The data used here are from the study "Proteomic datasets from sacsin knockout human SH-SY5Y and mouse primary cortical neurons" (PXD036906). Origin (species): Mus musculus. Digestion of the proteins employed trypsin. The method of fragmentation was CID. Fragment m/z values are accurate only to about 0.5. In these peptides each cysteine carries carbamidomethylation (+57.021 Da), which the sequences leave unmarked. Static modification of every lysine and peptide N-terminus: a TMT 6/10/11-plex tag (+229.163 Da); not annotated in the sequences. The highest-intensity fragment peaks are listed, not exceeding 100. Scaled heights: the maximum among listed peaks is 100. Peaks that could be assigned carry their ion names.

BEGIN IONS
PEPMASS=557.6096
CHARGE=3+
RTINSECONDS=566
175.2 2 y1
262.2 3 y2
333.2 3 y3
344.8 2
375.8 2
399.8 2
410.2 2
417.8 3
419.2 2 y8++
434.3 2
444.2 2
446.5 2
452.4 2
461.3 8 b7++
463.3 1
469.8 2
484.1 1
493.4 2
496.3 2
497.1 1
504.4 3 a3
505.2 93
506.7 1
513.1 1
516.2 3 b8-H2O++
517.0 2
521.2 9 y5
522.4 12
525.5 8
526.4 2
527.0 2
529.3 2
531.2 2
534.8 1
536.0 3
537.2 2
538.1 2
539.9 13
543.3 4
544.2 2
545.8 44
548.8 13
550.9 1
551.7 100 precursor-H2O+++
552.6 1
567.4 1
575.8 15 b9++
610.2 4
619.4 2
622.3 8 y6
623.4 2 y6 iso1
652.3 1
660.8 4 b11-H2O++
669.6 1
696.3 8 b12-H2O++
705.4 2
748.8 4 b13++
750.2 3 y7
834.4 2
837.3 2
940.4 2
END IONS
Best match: NSTSSQSQTSTASR
Confidence in the match: 0.99
Molecular formula: C61[13C]4H112N21[15N]O29
Monoisotopic mass: 1669.8070 Da
Precursor mass error: -0.0 ppm
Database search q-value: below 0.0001
Protein: Pre-mRNA 3'-end-processing factor FIP1 (Fip1l1, Q9D824)
Residues: 249-262
Protein's organism: Mus musculus
Observed mass: 1669.807 Da
Stretches of unproven order: N1-Q6, S10-T11